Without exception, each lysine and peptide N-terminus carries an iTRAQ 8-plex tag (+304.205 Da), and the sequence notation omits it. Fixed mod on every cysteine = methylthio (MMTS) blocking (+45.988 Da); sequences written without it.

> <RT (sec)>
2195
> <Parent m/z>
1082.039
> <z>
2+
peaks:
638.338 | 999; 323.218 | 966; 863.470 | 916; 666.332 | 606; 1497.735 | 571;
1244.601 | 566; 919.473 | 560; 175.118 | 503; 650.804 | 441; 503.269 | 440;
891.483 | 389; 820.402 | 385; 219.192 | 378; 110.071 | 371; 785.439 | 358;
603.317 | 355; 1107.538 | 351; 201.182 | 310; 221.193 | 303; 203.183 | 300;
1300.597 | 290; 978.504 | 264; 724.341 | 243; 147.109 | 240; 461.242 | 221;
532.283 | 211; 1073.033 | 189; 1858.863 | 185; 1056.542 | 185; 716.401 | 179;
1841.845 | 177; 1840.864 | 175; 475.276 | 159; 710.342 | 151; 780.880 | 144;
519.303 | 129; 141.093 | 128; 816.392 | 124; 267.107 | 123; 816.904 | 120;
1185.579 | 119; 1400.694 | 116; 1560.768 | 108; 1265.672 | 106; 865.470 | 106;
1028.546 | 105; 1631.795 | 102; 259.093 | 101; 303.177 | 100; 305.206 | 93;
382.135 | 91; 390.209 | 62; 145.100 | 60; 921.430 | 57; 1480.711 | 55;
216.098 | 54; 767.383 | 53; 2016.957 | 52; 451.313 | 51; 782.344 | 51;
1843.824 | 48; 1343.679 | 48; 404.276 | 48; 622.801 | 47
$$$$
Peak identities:
y1 175.118
y2 303.177
y3 390.209
y4 461.242
y5 532.283
y6 603.317
y7 716.401
y8 863.470
y9 978.504
y10 1107.538
y11 1244.601
y11²⁺ 622.801
y12 1343.679
y13 1400.694
y14 1497.735
b2 503.269
b3 666.332
b5 820.402
b6 919.473
b7 1056.542
b8 1185.579
b9 1300.597
b9²⁺ 650.804
b10²⁺ 724.341
b11 1560.768
b11²⁺ 780.880
b12 1631.795
b12²⁺ 816.392
y14-NH3 1480.711
a2 475.276
a3 638.338
a6 891.483
a7 1028.546
precursor-H2O²⁺ 1073.033
internal SQ 216.098
internal HE 267.107
internal HED 382.135
Imm-H 110.071
Best hit: Q(-nh3)SYPGVHEDFIAAASQR, moderate

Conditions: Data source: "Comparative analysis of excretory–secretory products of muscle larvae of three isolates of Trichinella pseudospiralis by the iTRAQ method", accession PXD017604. Organism: Trichinella pseudospiralis. Sample conditions: material: excretory-secretory products of muscle larvae; time: muscle larva stage; isolates mixed: USA, Australia, Russia (2 channels each). Digest: trypsin. Instrument for these spectra: Q Exactive.